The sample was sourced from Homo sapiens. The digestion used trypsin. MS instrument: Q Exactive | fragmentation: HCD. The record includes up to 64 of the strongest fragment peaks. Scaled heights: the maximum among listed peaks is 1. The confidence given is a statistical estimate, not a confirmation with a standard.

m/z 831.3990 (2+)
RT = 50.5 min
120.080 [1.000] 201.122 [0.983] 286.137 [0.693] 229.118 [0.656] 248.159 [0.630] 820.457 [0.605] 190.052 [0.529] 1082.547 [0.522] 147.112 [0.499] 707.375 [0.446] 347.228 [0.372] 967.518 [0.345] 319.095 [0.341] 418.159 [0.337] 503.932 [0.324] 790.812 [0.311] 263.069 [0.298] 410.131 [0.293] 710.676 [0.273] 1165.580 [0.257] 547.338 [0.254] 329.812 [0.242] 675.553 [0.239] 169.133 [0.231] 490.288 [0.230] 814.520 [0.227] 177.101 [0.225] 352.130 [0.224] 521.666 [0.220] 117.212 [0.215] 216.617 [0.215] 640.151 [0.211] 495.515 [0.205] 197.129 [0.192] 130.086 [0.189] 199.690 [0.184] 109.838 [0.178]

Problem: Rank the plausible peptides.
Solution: DLGFM[+15.9949]DFIC[+57.0215]SLVTK - 0.99

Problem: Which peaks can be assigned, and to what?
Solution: 120.080 imm(F); 130.086 y1-NH3; 147.112 y1; 201.122 a2; 229.118 b2; 248.159 y2; 263.069 M[+15.9949]D internal; 286.137 b3; 347.228 y3; 352.130 GFM[+15.9949] internal; 547.338 y5; 707.375 y6; 820.457 y7; 967.518 y8; 1082.547 y9; 1165.580 y10-CH4SO

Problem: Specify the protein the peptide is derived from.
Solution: HEAT repeat-containing protein 1 (HEATR1, Q9H583), residues 185 to 198.

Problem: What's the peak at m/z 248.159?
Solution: m/z: 248.159 | Ion: y2 | Description: the last 2 residues (TK), charge 1+

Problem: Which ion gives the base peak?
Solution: The peak at m/z 120.080 is the ion imm(F), which here means the immonium ion of phenylalanine.

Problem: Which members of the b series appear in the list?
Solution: b2 and b3.